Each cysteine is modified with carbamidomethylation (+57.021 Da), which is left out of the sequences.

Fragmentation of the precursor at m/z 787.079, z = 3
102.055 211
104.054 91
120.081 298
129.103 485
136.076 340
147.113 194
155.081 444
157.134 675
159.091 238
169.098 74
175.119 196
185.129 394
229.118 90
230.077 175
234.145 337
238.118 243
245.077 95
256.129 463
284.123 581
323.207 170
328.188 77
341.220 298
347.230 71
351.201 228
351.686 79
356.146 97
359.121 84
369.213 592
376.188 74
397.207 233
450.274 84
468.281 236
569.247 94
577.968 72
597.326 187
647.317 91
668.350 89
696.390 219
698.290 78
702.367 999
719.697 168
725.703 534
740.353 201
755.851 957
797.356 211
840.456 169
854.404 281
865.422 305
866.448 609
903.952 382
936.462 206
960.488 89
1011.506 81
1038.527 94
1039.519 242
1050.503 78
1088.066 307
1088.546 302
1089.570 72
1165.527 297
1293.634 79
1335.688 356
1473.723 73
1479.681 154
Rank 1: LAPGTIVEVWKDNAYPEELSK, probability 99%
Elemental formula: C108H167N25O34; Intensity explained: 56%; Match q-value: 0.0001; Residues the ladder does not order: L1-A2, G4-T5, E8-V9, P16-E18
Fragment annotation: 102.055 = Imm-E | 129.103 = y1-H2O | 136.076 = Imm-Y | 147.113 = y1 | 157.134 = a2 | 159.091 = Imm-W | 185.129 = b2 | 234.145 = y2 | 238.118 = internal PGT-H2O | 256.129 = internal PGT | 328.188 = internal VEV | 347.230 = y3 | 351.686 = y6^2 | 356.146 = internal PEE | 369.213 = internal PGTI | 468.281 = internal PGTIV | 597.326 = internal PGTIVE | 647.317 = y11^2 | 702.367 = y6 | 725.703 = y19^3 | 740.353 = y12^2 | 854.404 = y14^2 | 865.422 = y7 | 903.952 = y15^2 | 936.462 = y8 | 960.488 = y16^2 | 1039.519 = y18^2 | 1050.503 = y9 | 1088.066 = y19^2 | 1165.527 = y10 | 1293.634 = y11

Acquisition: The sample was prepared from Macaca mulatta. Protease for the digest: trypsin. Instrument = Q Exactive; fragmentation = HCD.